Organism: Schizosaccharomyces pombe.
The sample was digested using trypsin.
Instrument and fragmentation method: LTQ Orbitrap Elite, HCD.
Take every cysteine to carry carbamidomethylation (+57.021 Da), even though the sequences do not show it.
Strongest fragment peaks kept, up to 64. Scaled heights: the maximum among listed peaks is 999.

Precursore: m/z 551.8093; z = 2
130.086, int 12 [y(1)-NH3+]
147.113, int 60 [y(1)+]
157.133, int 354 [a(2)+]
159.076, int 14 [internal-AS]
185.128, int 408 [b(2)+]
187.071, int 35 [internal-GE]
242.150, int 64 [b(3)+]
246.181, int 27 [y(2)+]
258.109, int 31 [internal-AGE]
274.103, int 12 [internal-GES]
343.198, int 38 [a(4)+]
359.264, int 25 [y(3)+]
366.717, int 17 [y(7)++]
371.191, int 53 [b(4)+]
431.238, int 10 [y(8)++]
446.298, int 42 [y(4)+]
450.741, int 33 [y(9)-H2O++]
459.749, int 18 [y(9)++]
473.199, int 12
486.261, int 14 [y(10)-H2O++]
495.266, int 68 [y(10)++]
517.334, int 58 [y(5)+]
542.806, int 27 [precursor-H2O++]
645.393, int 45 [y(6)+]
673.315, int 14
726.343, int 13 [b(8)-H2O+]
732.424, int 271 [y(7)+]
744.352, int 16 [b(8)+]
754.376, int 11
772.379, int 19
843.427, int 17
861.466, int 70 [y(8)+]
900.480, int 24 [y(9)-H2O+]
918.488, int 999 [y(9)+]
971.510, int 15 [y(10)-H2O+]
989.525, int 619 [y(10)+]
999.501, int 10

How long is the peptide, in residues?
A total of 11 residues.

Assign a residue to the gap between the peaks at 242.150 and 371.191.
Between the peaks lies a gap of 129.041, matching glutamate (E), for which the residue mass is 129.043.

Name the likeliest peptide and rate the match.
{"IAGESQASLVK": "almost certain, 99%"}

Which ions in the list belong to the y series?
y1, y2, y3, y4, y5, y6, y7, y8, y9 and y10.

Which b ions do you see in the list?
b2, b3, b4 and b8.

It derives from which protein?
Pre-mRNA-splicing factor prp5 (prp5, O13615), residues 128 to 138.